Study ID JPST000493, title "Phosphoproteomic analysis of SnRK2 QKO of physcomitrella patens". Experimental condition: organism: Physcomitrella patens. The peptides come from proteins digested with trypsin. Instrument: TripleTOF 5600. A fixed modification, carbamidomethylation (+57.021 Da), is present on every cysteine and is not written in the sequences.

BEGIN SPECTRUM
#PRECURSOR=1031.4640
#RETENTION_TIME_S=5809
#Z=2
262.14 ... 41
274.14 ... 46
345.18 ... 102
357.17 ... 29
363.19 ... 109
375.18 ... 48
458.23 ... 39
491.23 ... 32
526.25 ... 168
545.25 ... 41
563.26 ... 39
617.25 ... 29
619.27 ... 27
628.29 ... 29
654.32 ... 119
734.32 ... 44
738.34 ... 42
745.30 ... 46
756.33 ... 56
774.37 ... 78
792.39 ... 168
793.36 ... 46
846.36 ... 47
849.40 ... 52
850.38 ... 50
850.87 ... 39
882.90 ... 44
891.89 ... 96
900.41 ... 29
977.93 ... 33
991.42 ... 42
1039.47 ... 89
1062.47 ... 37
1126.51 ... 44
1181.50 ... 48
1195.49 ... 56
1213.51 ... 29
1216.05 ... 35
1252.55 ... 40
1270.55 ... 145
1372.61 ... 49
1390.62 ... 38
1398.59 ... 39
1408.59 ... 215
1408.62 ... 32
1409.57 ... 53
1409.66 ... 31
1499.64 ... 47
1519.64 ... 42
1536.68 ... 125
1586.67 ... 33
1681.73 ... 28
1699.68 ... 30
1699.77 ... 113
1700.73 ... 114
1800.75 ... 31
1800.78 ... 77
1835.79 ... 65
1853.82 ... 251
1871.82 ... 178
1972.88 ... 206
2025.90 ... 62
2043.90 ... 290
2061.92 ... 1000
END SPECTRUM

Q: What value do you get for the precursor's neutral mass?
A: The calculation (m/z − 1.00728) × 2 returns 2060.913 Da.

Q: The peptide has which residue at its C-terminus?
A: A, that is, alanine.

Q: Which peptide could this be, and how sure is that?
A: TATTTSTQGSSGDNVQYTATA
Confidence: 0.99

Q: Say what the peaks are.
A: 2061.92 precursor, 1853.82 b_19-18, 1972.88 b_20, 1871.82 b_19, 526.25 y_5, 792.39 b_8, 1270.55 y_13, 1536.68 b_16, 654.32 y_6, 1699.77 b_17, 363.19 y_4, 345.18 y_4-18, 1039.47 y_10, 774.37 b_8-18, 1800.78 b_18, 1195.49 b_13, 849.40 b_9, 850.38 y_8-17, 1499.64 y_15, 274.14 b_3, 1126.51 y_11, 1519.64 b_16-17, 262.14 y_3, 545.25 b_6-18, 1252.55 y_13-18, 563.26 b_6, 458.23 b_5-18, 1398.59 y_14, 1390.62 b_15-18, 1062.47 b_12-18, 1586.67 y_16, 1408.62 b_15, 1213.51 y_12, 1681.73 b_17-18

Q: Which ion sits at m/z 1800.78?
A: Assignment for m/z 1800.78: b_18, i.e. the first 18 residues (TATTTSTQGSSGDNVQYT), charge 1+.

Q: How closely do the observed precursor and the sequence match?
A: Expected m/z 1031.4640; deviation 0.0 ppm.

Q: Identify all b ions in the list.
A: b3, b6, b8, b9, b13, b15, b16, b17, b18, b19 and b20.